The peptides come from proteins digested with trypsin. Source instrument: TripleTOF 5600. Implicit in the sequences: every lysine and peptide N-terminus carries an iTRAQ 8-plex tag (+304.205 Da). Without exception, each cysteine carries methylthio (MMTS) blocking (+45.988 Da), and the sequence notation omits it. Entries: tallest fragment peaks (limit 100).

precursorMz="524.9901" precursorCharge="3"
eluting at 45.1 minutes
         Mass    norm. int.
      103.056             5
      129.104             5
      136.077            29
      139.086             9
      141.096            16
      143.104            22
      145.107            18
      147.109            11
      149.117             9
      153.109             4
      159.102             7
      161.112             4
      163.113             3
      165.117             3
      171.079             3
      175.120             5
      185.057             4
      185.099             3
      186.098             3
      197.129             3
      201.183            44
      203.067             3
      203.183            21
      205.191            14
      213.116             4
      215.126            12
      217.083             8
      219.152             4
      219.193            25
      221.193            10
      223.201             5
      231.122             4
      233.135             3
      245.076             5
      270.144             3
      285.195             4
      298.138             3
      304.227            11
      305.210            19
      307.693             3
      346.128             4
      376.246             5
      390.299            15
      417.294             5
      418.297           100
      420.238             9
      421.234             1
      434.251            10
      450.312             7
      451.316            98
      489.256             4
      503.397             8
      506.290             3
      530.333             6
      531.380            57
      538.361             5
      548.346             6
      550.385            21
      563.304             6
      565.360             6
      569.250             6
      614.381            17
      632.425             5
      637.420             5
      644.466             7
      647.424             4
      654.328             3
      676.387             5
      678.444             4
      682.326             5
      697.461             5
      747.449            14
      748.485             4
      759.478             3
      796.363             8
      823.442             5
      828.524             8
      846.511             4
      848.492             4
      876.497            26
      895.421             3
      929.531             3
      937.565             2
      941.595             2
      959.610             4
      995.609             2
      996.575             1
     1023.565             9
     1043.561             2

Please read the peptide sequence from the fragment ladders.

With a charge of 3+, the precursor at m/z 524.9901 amounts to 1571.948 Da as a neutral molecule.

y ladder as read from the C-terminus, with water plus a proton (19.018) as the base:
y1 451.316: +432.298 = K(+304.21)
y2 550.385: +99.069 = V
y3 697.461: +147.076 = F
Last y -> MH+ (whole peptide): 875.49 = an unassigned stretch

Reading the b ions from the N-terminus, with a proton (1.007) as the start:
b1 418.297: +417.290 = L/I with the terminal +304.21
b2 531.380: +113.083 = L/I
b3 632.425: +101.045 = T
b4 747.449: +115.024 = D
b5 876.497: +129.048 = E
b6 1023.565: +147.068 = F
What remains between the final b ion and the whole peptide (MH+, less water)? 531.38 = a gap (could be K(+304.21) + V, in either order)

Calculated mass 1571.938 Da; matched peptide LITDEFVK. These steps cannot tell L from I.

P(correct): 90%
Peaks accounted for: 305.21: whole tag | 390.30: a1 | 418.30: b1 | 451.32: y1 | 531.38: b2 | 550.39: y2 | 632.43: b3 | 697.46: y3 | 747.45: b4 | 876.50: b5 | 1023.57: b6